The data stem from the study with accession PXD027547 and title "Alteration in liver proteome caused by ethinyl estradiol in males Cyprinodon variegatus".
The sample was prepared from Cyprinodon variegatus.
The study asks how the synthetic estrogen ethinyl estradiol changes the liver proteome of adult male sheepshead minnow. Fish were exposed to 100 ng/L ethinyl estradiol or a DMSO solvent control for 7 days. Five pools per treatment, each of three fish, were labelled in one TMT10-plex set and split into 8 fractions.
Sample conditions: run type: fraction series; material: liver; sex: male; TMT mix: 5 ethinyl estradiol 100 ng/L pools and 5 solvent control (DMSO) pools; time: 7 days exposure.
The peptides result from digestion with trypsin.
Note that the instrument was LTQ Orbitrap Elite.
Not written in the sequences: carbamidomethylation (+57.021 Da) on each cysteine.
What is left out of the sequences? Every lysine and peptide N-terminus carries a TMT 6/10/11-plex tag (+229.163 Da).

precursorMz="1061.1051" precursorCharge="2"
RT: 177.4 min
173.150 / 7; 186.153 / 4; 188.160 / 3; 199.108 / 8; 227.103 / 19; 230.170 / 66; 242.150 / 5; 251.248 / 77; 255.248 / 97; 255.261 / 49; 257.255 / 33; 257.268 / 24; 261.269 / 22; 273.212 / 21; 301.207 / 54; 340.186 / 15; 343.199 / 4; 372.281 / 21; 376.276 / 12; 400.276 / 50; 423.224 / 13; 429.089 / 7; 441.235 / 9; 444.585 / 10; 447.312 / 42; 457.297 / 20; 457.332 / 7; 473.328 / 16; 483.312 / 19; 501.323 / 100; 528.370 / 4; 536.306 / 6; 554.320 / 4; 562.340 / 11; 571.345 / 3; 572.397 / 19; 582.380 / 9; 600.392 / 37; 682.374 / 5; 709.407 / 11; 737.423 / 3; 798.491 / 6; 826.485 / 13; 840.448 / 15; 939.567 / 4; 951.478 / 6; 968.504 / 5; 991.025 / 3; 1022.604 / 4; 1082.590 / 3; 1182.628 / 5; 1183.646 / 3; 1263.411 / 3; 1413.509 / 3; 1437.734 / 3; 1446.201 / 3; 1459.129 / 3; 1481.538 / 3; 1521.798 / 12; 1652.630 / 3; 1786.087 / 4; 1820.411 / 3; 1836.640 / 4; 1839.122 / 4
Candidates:
* AVTVPELTLQMFDAK, probability 99%
Modified residues: only the fixed ones
Elemental formula: C91[13C]8H163N19[15N]2O27S
Bonds covered: 12 of 14
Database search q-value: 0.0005
Observed mass: 2120.196 Da
Order not fixed by the main ion series: P5-E6, T8-L9
Marked peaks: y1 at 376.276 | y2 at 447.312 | y3 at 562.340 | y4 at 709.407 | y5 at 840.448 | y6 at 968.504 | y8 at 1182.628 | b1 at 301.207 | b2 at 400.276 | b3 at 501.323 | b4 at 600.392 | b6 at 826.485 | b7 at 939.567 | y6-NH3 at 951.478 | b3-H2O at 483.312 | b4-H2O at 582.380 | b8-H2O at 1022.604 | a1 at 273.212 | a2 at 372.281 | a3 at 473.328 | a4 at 572.397 | a6 at 798.491 | int PE-CO at 199.108 | int PE at 227.103 | int LQ at 242.150 | int PEL at 340.186 | int TLQ at 343.199 | int PELT at 441.235 | int PELTL at 554.320 | int PELTLQ at 682.374 | tag ion at 230.170